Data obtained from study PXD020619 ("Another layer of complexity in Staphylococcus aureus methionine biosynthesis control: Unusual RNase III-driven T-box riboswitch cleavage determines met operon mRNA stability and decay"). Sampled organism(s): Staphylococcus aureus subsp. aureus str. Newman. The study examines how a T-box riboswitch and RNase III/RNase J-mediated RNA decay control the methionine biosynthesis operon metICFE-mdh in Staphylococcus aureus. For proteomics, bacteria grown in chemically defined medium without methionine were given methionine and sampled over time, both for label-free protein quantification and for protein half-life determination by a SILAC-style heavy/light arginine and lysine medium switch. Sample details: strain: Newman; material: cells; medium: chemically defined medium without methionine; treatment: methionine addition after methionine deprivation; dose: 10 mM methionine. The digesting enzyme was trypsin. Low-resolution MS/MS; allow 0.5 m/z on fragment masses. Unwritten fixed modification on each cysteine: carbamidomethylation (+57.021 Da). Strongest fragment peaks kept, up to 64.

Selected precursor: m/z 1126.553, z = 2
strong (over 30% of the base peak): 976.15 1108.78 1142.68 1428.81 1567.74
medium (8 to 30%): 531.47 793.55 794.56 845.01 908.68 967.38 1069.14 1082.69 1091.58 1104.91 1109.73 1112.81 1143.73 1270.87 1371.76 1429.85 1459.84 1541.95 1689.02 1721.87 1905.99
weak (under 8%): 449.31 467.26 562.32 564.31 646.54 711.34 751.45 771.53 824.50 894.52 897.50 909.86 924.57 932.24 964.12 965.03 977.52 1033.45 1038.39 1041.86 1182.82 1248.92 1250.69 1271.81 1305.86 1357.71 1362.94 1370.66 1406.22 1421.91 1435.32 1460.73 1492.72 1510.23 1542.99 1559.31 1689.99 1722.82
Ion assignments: 531.47: y5; 646.54: y6 +D; 793.55: y7 +F; 908.68: y8 +D; 1142.68: y10 +PH; 1270.87: y11 +K; 1371.76: y12 +T; 1428.81: y13 +G; 1541.95: y14 +L; 771.53: y14^2; 1689.02: y15 +F; 845.01: y15^2; 894.52: y16^2 +V; 976.15: y17^2 +Y; 1069.14: y19^2 +AD; 564.31: b5; 711.34: b6 +F; 824.50: b7 +L; 1459.84: b13; 1721.87: b15 +FD; 1905.99: b17 +AL; 967.38: y17-18^2; 1082.69: a10; 794.56: y7 iso1; 909.86: y8 iso1; 1143.73: y10 iso1; 1271.81: y11 iso1; 1429.85: y13 iso1; 1460.73: b13 iso1; 1542.99: y14 iso1; 1689.99: y15 iso1; 1722.82: b15 iso1
Leading candidate: DADYVFLGTKPHDFDALATR
P(correct): 0.99
PTMs: none
Elemental formula: C102H150N26O32
From protein: Pyrroline-5-carboxylate reductase (proC, Q99TZ0)
Residues: 62-81
Protein's organism: Staphylococcus aureus
Precursor neutral mass: 2251.091 Da
Order not fixed by the main ion series: A2-D3, P11-H12, A16-L17, A18-R20